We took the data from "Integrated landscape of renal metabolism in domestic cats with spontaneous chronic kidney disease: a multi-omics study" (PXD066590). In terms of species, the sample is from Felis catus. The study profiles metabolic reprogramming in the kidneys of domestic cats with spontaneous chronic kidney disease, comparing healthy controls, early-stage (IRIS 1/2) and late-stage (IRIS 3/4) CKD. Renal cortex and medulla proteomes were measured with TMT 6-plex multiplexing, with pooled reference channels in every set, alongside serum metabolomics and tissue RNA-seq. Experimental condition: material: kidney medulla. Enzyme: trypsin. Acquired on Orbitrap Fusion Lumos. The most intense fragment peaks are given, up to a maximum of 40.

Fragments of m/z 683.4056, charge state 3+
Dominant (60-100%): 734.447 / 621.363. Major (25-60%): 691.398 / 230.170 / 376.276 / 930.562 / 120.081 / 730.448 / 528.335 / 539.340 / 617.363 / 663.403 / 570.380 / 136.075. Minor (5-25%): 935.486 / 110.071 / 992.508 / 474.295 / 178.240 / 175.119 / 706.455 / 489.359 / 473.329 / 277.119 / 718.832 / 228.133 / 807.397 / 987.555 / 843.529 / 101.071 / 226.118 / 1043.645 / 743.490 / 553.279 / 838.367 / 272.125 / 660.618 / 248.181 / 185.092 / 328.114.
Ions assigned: {"imm F": 120.081, "y1+": 175.119, "intact tag": 230.170, "internal PSS": 272.125, "b2+": 474.295, "y5+": 617.363, "b3+": 621.363, "a4+": 706.455, "y6+": 730.448, "b4+": 734.447, "y7+": 843.529, "y8+": 930.562, "b7-H2O+": 987.555, "y9+": 1043.645}
Best candidate: [TMT6plex]-MIFIPSSISLLTVLER, 99%
PTMs: a TMT 6/10/11-plex tag on the N-terminus
Formula: C92[13C]4H163N20[15N]O25S
Calculated monoisotopic mass: 2047.1954 Da
Explained intensity: 47%
Bond coverage: 9 of 15
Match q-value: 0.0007
Organism: Felis catus
Neutral mass: 2047.195 Da